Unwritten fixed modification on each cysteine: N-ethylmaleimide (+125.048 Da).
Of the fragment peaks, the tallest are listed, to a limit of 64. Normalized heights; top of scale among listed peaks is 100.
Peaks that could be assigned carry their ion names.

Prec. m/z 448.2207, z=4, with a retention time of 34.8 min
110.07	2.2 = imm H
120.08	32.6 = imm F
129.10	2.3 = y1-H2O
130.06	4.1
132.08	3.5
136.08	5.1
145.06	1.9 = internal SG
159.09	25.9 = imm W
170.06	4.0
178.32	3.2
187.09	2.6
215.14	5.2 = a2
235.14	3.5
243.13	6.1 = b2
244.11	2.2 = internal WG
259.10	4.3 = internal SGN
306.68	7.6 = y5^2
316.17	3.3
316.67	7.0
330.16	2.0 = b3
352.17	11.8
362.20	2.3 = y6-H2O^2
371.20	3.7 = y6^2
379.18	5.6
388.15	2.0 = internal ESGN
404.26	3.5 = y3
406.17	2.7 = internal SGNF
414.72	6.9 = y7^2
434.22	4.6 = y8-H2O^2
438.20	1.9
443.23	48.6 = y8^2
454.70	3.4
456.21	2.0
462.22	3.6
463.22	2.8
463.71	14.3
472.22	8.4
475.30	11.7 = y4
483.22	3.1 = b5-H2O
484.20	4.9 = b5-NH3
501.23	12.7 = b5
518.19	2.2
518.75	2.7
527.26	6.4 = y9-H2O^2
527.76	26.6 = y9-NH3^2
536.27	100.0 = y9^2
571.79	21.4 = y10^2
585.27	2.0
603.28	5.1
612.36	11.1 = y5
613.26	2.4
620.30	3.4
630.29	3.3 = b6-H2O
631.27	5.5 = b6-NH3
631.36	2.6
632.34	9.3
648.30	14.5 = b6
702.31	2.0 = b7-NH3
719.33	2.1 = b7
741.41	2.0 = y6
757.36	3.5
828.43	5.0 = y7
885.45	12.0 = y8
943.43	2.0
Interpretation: LESGNFAWGSEHATRK (very strong, 99%)
Monoisotopic mass: 1788.8543 Da; Precursor error: -0.4 ppm; Share of listed intensity explained: 77%; Bonds covered: 11 of 15; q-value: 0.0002; Order not shown by the fragments: L1-E2, G4-N5, T14-K16

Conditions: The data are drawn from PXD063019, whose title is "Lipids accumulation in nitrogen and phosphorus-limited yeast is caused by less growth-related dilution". The study covers Yarrowia lipolytica and Rhodotorula toruloides. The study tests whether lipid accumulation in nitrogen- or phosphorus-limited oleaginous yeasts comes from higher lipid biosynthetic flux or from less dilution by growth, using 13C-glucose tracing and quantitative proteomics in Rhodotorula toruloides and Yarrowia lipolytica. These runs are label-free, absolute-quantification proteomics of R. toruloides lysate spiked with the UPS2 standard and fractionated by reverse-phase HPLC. Cleavage enzyme: trypsin. Precursor fragmentation: HCD.